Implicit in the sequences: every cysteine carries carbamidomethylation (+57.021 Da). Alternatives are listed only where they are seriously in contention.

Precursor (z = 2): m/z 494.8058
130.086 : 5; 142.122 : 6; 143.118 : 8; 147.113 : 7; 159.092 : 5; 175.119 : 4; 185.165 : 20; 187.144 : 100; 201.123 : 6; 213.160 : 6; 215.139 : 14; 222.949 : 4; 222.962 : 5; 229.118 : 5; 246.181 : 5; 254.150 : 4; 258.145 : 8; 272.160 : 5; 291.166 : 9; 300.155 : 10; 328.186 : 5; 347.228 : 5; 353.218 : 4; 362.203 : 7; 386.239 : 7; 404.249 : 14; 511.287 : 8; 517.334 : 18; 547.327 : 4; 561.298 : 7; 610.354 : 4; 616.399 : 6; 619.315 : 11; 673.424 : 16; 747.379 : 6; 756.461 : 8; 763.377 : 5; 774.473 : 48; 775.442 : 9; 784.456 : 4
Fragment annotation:
147.113  y1
246.181  y2
347.228  y3
404.249  y4
517.334  y5
616.399  y6
673.424  y7
774.473  y8
215.139  b2
130.086  y1-NH3
386.239  y4-H2O
756.461  y8-H2O
187.144  a2
185.165  internal-VL-CO
201.123  internal-TV
213.160  internal-VL
254.150  internal-LTG-H2O
258.145  internal-TGV
272.160  internal-LTG
Call: TLTGVLGTVK [secure]
Mods: none | Elemental formula: C44H81N11O14 | Theoretical neutral mass: 987.5964 Da | Precursor error: +0.6 ppm | Share of listed intensity explained: 70% | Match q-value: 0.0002 | Protein: methionine S-methyltransferase (KK1_017818, A0A151T856) | Protein positions: 816-825

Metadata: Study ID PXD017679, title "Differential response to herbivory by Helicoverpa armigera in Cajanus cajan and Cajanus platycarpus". The sample is from Cajanus cajan. Leaf proteomes of pod borer susceptible Cajanus cajan and resistant wild relative Cajanus platycarpus are compared after Helicoverpa armigera herbivory. The design likely includes control and herbivore-fed leaves at time points such as 96 h. Sample details: material: leaf. The proteins had been digested by trypsin. Run on Q Exactive HF.